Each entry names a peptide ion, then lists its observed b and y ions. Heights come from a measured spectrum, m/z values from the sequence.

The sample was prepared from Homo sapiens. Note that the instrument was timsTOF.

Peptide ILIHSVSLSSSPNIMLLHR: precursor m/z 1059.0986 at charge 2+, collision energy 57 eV
312.178[56.35] "y2"
425.262[38.89] "y3"
477.318[81.74] "b4"
538.346[100.00] "y4"
564.350[62.70] "b5"
663.419[46.02] "b6"
669.386[9.52] "y5"
750.451[46.02] "b7"
863.535[50.00] "b8"
993.566[74.61] "y8"
1037.599[53.96] "b10"
1167.630[45.24] "y10"
1254.662[35.72] "y11"
1367.746[21.42] "y12"
1454.778[50.00] "y13"
1640.879[7.14] "y15"

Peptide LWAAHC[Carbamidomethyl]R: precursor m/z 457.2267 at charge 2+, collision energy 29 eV
300.171[16.56] "b2"
335.150[15.52] "y2"
472.209[13.26] "y3"
543.246[16.42] "y4"
579.304[8.44] "b5"
614.283[100.00] "y5"
800.362[8.73] "y6"

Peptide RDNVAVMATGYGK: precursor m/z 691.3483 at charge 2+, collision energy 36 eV
424.219[47.49] "y4"
525.267[49.49] "y5"
556.284[100.00] "b5"
596.304[80.81] "y6"
655.352[49.49] "b6"
727.344[26.27] "y7"
857.430[68.70] "b8"
1015.499[62.65] "b10"

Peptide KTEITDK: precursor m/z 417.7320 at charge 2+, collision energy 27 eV
230.150[34.11] "b2"
262.140[68.80] "y2"
363.187[70.51] "y3"
472.277[43.36] "b4"
476.271[34.11] "y4"
573.324[28.32] "b5"
605.314[35.84] "y5"
688.351[48.56] "b6"
706.362[100.00] "y6"

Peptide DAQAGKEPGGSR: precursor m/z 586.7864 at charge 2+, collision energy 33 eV
315.130[79.30] "b3"
376.194[56.54] "y4"
386.167[34.47] "b4"
473.247[100.00] "y5"
602.289[44.82] "y6"
700.326[44.14] "b7"
730.384[46.90] "y7"
787.406[71.73] "y8"
858.443[72.41] "y9"
986.501[15.86] "y10"

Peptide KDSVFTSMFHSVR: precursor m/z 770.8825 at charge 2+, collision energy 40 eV
430.230[84.28] "b4"
498.278[55.71] "y4"
577.298[95.70] "b5"
645.347[77.15] "y5"
678.346[81.45] "b6"
765.378[78.56] "b7"
776.387[100.00] "y6"
863.419[74.27] "y7"
964.467[65.72] "y8"
1043.487[45.70] "b9"
1111.535[78.56] "y9"
1297.636[64.31] "y11"

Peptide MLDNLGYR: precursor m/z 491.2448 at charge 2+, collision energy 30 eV
338.182[53.08] "y2"
395.204[71.68] "y3"
474.202[77.00] "b4"
508.288[35.40] "y4"
587.286[39.82] "b5"
622.331[88.48] "y5"
737.358[100.00] "y6"
850.442[97.36] "y7"

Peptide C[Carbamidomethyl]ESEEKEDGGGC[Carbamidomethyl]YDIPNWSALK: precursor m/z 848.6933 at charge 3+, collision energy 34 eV
290.081[44.34] "b2"
377.113[41.63] "b3"
382.150[32.98] "b6²⁺"
408.224[37.30] "y7²⁺"
464.766[51.37] "y8²⁺"
506.155[81.10] "b4"
589.717[20.54] "b11²⁺"
604.345[18.38] "y5"
635.198[28.10] "b5"
669.732[53.52] "b12²⁺"
683.827[36.21] "y11²⁺"
751.264[35.67] "b13²⁺"
763.293[10.81] "b6"
808.777[100.00] "b14²⁺"
815.441[76.76] "y7"
826.872[31.35] "y15²⁺"
865.319[46.48] "b15²⁺"
892.335[15.14] "b7"
913.846[76.22] "b16²⁺"
928.525[14.60] "y8"
1007.362[32.98] "b8"
1043.552[39.45] "y9"
1064.384[24.33] "b9"
1084.484[7.57] "y19²⁺"
1121.405[24.33] "b10"
1128.000[32.98] "y20²⁺"
1206.615[28.64] "y10"
1338.457[5.40] "b12"